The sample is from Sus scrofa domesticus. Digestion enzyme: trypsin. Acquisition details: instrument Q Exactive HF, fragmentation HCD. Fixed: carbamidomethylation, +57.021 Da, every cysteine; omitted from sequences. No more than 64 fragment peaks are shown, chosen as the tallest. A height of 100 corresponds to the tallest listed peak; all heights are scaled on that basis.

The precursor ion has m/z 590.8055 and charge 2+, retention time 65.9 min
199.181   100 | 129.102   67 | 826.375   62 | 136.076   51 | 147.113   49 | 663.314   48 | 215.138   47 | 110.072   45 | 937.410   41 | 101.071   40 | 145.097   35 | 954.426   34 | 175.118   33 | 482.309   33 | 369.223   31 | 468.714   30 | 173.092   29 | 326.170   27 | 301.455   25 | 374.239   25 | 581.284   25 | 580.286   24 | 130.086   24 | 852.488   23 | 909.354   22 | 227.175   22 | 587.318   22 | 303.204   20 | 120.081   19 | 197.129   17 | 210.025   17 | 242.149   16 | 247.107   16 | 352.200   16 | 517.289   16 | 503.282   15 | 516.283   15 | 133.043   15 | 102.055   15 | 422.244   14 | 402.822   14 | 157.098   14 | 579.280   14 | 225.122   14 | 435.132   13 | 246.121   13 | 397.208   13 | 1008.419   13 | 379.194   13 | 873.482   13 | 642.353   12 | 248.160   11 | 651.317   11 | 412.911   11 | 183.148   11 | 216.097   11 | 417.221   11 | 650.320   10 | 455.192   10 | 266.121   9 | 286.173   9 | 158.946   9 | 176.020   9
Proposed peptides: {"LLQYCEAGVK": "99%"}
Monoisotopic mass: 1179.5958 Da
Share of listed intensity explained: 45%
Backbone bonds with an ion: 7 of 9
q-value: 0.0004
Fragment matches: a2 at 199.181 | y1-H2O at 129.102 | y7 at 826.375 | imm. Y at 136.076 | y1 at 147.113 | y6 at 663.314 | y8-NH3 at 937.410 | imm. Q at 101.071 | y8 at 954.426 | y8-H2O 2+ at 468.714 | y4 at 374.239 | y1-NH3 at 130.086 | b2 at 227.175 | y3 at 303.204 | y5 at 503.282 | imm. C(cam) at 133.043 | imm. E at 102.055 | y3-NH3 at 286.173